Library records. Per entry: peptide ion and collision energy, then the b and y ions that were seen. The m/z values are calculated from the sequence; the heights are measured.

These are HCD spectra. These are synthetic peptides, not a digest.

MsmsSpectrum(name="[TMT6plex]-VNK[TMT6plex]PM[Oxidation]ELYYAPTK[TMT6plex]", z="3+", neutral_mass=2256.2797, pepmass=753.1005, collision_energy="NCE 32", Mz=[287.6917,329.2386,376.2757,400.7733,443.2816,477.3234,522.8174,574.3762,587.3387,643.8808,645.4133,725.4124,800.5394,806.9441,808.4766,842.4626,965.0314,971.5400,1084.6240,1457.7548], RelativeIntensity=[15,8,20,18,5,10,2,100,25,30,45,38,8,27,38,25,2,20,5,2], label=["y3++","b1+","y1+","b3++","b2+","y2+","b5++","y3+","b6++","b7++","y4+","b8++","b3+","b9++","y5+","b10++","y12++","y6+","y7+","y10+"])

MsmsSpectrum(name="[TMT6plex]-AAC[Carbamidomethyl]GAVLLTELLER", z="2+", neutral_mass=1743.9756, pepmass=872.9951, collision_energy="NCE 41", Mz=[175.1190,301.2073,304.1616,372.2444,417.2456,493.7977,530.3297,532.2751,589.2966,659.3723,660.3337,759.4021,760.4199,872.4861,873.5040,985.5702,986.5881,1085.6565,1086.6179,1156.6936,1213.7151,1215.6605,1328.7445,1373.7457,1444.7828,1570.8712], RelativeIntensity=[77,63,9,31,8,1,37,18,26,8,77,100,28,58,61,18,17,8,9,6,14,9,2,15,18,5], label=["y1+","b1+","y2+","b2+","y3+","y8++","y4+","b3+","b4+","y5+","b5+","b6+","y6+","b7+","y7+","b8+","y8+","y9+","b9+","y10+","y11+","b10+","b11+","y12+","y13+","b13+"])

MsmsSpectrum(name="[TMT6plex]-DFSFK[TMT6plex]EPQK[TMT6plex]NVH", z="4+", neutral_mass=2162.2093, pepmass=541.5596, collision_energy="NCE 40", Mz=[156.0768,255.1452,345.1971,363.7266,369.1881,476.2823,492.2656,542.3156,579.2976,599.0168,606.8369,637.0311,655.3633,670.0539,719.3926,726.3660,726.4460,951.5573], RelativeIntensity=[100,7,15,1,2,4,8,38,18,18,38,46,5,5,4,2,1,1], label=["y1+","y2+","b1+","y4++","y3+","y6++","b2+","b5++","b3+","b9+++","b6++","b10+++","b7++","b11+++","b8++","b4+","y4+","y6+"])

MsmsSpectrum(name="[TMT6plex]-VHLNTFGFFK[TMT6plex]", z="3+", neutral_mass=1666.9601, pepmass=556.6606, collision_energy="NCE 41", Mz=[233.6524,290.1944,329.2386,347.2159,376.2757,397.7397,466.2975,499.7847,523.3442,579.3816,670.4125,693.4245,727.4340,794.4722,874.5024,975.5501,998.5621], RelativeIntensity=[20,11,34,43,38,8,100,1,45,18,12,10,37,2,8,2,1], label=["b2++","b3++","b1+","b4++","y1+","b5++","b2+","b7++","y2+","b3+","y3+","b4+","y4+","b5+","y5+","y6+","b7+"])

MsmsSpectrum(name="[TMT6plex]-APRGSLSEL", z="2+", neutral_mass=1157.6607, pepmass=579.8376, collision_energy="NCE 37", Mz=[132.1019,261.1445,301.2073,306.1950,348.1765,349.7110,398.2601,406.2530,449.7690,514.2903,554.3612,611.3827,698.4147,811.4988,858.4680,898.5308,1027.5734], RelativeIntensity=[18,5,43,8,7,12,2,11,23,100,3,1,1,3,21,3,3], label=["y1+","y2+","b1+","b4++","y3+","b5++","b2+","b6++","b7++","b8++","b3+","b4+","b5+","b6+","y8+","b7+","b8+"])